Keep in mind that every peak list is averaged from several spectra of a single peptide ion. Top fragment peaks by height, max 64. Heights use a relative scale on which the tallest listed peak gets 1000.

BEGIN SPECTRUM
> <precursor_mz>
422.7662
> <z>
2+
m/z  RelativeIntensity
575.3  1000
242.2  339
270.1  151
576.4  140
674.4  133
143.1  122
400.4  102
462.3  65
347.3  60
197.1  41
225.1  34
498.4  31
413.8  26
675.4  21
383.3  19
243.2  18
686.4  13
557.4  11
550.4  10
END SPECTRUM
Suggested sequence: RILDLSK
Confidence: tentative
Also possible: RLLDSLK [speculative]
Different peptides fit this precursor.
Identified fragments (first sequence):
- a2, 242.2
- b2, 270.1
- y3, 347.3
- b3, 383.3
- precursor-H2O^2, 413.8
- y4, 462.3
- b4, 498.4
- y5-H2O, 557.4
- y5, 575.3
- y5 iso1, 576.4

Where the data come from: The origin of the sample is Schizosaccharomyces pombe. The fragments were produced by CID. Fragment tolerance: 0.5 m/z.